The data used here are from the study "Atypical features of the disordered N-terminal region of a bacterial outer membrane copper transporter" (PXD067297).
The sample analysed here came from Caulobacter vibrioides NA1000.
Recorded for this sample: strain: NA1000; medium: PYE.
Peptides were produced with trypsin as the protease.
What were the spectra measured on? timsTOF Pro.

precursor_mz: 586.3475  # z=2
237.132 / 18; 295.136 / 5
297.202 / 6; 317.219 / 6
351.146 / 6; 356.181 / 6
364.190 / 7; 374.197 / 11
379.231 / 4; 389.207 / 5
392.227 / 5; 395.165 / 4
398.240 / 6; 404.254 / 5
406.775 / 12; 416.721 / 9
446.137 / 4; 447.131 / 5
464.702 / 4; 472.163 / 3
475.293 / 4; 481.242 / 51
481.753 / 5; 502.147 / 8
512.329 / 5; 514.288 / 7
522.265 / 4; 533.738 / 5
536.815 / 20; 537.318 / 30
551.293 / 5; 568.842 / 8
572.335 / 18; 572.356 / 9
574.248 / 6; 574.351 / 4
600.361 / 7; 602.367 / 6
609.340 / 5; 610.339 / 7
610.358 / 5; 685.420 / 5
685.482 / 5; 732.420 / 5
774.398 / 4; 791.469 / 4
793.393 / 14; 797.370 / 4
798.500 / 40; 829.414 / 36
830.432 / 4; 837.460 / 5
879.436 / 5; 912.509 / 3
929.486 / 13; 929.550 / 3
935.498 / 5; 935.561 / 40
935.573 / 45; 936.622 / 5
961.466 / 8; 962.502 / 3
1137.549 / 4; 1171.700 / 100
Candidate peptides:
* VHHLLPASGLK (prob. 99%)
PTMs: none
Monoisotopic mass: 1170.6873 Da
Bond coverage: 9 of 10
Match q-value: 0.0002
Protein: prephenate dehydratase (CCNA_03028, A0A0H3CAK0)
Taxon: Caulobacter vibrioides
Specificity: one end was not made by the enzyme
Peak annotations: 237.132 = b(2), 317.219 = y(3), 356.181 = b(3)-H2O, 374.197 = b(3), 404.254 = y(4), 475.293 = y(5), 536.815 = y(10)++, 572.335 = y(6), 600.361 = b(5), 685.420 = y(7), 798.500 = y(8), 837.460 = b(8)-H2O, 912.509 = b(9), 935.561 = y(9), 1171.700 = prec